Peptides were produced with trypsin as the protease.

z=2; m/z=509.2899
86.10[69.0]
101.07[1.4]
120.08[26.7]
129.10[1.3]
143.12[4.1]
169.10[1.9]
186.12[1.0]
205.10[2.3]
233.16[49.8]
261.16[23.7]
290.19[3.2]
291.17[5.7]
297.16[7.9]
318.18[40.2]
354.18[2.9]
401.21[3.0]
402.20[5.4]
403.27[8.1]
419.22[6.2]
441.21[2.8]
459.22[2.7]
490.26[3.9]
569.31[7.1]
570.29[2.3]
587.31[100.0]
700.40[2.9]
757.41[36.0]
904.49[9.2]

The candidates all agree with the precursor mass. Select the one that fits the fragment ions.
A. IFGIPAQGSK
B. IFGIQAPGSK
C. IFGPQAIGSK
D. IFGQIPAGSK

Option A. Matched b and y ions: 9 for A, 7 for B, 6 for C and 6 for D.

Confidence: very high, 99%
Matched peaks:
- 86.10: imm. L/I
- 101.07: imm. Q
- 120.08: imm. F
- 129.10: y1-H2O
- 169.10: int. PA
- 205.10: int. FG
- 233.16: a2
- 261.16: b2
- 290.19: a3
- 291.17: y3
- 297.16: int. PAQ
- 318.18: b3
- 354.18: int. PAQG
- 401.21: y4-H2O
- 402.20: y4-NH3
- 419.22: y4
- 441.21: int. PAQGS
- 490.26: y5
- 569.31: y6-H2O
- 570.29: y6-NH3
- 587.31: y6
- 700.40: y7
- 757.41: y8
- 904.49: y9